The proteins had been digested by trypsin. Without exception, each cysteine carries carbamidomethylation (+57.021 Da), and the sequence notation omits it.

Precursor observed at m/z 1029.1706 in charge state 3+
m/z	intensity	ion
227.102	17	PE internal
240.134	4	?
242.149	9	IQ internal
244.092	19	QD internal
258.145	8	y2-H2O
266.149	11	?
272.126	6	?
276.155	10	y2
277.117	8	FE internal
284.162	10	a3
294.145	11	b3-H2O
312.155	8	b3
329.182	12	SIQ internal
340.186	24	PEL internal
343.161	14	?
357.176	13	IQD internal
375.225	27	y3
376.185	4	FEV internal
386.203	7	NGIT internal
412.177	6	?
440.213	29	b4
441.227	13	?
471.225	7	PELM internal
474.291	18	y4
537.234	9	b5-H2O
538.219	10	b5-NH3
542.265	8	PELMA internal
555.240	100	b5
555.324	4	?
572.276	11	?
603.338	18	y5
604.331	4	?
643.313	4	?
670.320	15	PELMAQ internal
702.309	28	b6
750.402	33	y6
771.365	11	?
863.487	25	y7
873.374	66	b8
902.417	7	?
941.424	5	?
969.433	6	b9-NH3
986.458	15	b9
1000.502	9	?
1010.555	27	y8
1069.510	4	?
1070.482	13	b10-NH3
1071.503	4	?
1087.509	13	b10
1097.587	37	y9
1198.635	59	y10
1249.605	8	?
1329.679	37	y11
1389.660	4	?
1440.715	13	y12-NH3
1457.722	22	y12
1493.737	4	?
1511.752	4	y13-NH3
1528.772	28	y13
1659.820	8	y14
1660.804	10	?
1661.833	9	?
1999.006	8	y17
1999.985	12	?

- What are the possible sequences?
  [-17.0265]-QSIQDFNGITPELMAQMTSFIFEVVEK 0.99